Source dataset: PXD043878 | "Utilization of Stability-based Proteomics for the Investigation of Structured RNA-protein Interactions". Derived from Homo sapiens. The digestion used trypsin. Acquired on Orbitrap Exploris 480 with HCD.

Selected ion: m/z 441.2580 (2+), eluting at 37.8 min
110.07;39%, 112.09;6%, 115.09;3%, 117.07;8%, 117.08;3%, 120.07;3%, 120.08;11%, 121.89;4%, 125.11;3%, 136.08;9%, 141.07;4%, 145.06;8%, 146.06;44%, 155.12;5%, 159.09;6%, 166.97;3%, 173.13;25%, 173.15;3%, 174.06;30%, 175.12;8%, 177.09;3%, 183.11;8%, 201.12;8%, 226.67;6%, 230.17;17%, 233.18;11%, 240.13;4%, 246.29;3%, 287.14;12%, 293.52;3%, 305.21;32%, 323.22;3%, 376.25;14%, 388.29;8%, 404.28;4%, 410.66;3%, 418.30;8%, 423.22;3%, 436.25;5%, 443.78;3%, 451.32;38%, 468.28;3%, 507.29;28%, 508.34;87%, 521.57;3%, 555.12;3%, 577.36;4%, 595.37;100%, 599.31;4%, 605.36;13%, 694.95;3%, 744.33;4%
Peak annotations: 175.12 (y1) | 595.37 (y5) | 174.06 (b1) | 287.14 (b2) | 146.06 (a1) | 110.07 (immonium H) | 112.09 (immonium R-NH3)
Peptide call: [Acetyl]-MLHALVR
Estimated confidence: weak